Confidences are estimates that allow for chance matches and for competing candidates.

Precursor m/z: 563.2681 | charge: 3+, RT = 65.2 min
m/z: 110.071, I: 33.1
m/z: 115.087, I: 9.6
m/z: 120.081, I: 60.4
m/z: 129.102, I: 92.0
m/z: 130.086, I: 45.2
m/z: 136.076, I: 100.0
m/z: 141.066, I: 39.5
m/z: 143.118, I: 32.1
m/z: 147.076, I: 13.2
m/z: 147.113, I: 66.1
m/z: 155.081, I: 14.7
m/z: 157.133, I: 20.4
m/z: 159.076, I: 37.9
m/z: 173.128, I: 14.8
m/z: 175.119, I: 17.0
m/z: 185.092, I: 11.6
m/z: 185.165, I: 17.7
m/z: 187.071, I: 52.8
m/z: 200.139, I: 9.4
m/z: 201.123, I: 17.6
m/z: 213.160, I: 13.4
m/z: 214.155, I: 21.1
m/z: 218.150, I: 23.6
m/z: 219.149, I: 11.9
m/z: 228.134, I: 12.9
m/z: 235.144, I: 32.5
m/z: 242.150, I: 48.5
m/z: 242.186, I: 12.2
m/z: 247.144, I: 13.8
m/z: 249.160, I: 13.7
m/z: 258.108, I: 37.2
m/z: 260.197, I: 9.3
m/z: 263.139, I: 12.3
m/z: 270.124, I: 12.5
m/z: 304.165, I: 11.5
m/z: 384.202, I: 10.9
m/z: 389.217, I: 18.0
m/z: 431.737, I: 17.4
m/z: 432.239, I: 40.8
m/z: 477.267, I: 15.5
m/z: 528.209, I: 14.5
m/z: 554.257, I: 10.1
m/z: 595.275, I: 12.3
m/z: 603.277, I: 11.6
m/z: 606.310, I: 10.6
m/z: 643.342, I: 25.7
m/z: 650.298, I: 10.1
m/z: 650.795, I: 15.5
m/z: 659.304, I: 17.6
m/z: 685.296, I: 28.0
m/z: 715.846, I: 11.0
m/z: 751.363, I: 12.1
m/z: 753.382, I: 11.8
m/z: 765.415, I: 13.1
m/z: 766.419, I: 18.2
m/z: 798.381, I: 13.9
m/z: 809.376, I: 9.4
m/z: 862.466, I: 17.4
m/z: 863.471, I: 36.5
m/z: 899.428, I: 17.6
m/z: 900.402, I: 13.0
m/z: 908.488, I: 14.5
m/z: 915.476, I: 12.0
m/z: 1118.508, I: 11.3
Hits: no reliable match
Measured neutral mass: 1686.782 Da

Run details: The sample under study is from Bos taurus. Recorded for this sample: material: rod outer segment membranes. The digest was prepared with trypsin. Run on Orbitrap Exploris 480, fragmented with HCD.